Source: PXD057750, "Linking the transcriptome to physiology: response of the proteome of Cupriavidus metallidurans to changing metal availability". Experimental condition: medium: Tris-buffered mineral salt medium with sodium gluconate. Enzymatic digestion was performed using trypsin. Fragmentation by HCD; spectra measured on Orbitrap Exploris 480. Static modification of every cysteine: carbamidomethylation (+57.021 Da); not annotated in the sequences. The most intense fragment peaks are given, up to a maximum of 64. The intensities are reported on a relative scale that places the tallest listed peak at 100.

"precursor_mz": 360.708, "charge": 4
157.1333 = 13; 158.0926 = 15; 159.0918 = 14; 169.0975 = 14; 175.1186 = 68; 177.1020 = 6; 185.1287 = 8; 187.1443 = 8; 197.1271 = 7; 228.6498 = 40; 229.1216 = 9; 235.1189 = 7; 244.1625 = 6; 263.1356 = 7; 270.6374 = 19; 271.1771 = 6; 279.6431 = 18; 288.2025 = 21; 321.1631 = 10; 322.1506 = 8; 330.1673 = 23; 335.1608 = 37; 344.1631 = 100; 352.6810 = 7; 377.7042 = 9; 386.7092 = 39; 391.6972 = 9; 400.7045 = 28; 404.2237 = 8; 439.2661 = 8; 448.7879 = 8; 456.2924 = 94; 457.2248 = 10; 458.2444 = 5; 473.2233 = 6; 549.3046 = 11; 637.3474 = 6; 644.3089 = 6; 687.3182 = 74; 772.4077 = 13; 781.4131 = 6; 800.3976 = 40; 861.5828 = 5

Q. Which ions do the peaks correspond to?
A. 157.13 int. IA-CO, 158.09 y1-NH3+, 169.10 int. AP, 175.12 y1+, 185.13 int. IA, 228.65 y4++, 229.12 b3++, 270.64 b4-H2O++, 271.18 y2-NH3+, 279.64 b4++, 288.20 y2+, 335.16 b5-H2O++, 344.16 b5++, 391.70 b6-H2O++, 400.70 b6++, 439.27 y4-NH3+, 456.29 y4+, 457.22 b3+, 687.32 b5+, 772.41 a6+, 800.40 b6+

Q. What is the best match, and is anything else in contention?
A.
- RYHTEIIAPALR, almost certain

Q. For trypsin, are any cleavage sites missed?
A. 1 in total, after R1.